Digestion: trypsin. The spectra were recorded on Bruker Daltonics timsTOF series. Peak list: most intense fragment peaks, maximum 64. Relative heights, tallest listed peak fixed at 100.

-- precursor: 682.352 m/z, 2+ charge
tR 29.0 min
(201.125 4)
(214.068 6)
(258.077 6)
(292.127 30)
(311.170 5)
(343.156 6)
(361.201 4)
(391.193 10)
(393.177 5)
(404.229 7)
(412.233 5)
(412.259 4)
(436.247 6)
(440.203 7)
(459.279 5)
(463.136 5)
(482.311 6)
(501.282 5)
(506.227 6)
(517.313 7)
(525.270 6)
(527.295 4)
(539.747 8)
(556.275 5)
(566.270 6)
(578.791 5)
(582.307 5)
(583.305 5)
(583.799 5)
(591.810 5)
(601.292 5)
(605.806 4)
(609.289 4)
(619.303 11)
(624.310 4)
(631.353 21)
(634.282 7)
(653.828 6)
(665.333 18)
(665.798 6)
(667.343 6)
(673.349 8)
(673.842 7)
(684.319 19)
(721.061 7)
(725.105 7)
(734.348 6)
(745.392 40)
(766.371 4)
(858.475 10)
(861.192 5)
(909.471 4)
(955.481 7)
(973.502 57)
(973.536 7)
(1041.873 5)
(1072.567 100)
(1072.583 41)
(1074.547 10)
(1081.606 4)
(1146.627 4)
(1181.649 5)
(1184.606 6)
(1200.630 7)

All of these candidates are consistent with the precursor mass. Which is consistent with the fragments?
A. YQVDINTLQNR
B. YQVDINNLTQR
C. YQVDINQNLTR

YQVDINNLTQR, listed as B. Counting the matched b and y ions gives 10 for A, 12 for B and 10 for C.

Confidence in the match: 99%
Annotation: y3 (404.229); y4 (517.313); y5 (631.353); y6 (745.392); y7 (858.475); y8 (973.502); y9 (1072.567); y10 (1200.630); b2 (292.127); b3 (391.193); b4 (506.227); b5 (619.303); y8-H2O (955.481); y10-H2O 2+ (591.810); b5-H2O (601.292); p-H2O 2+ (673.349); p-NH3 2+ (673.842)